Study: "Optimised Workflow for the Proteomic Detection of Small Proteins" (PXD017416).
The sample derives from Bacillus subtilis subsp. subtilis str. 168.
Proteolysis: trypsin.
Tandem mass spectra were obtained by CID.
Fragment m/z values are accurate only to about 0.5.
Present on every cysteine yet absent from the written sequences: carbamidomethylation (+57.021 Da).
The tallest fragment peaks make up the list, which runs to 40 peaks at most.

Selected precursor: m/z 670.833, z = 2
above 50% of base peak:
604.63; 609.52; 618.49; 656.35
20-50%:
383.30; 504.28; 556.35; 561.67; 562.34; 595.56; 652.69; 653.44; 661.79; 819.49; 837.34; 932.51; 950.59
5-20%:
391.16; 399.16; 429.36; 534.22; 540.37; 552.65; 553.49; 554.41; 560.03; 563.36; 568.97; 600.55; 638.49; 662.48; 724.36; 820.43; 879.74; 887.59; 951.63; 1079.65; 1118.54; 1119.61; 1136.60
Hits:
1. EKTDSLYIEGVS (confidence 0.99)
Modified residues: none
Matched intensity: 38%
Cleavages seen: 5 of 11
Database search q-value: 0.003
Organism: Bacillus subtilis
Cleavage: one end was not made by the enzyme
Order not shown by the fragments: E1-Y7
Assignments:
391.16 y4
504.28 y5
837.34 b7
950.59 b8
1079.65 b9
1136.60 b10
568.97 b10++
618.49 b11++
656.35 b6-H2O
819.49 b7-H2O
932.51 b8-H2O
1118.54 b10-H2O
661.79 precursor-H2O++
951.63 b8 iso1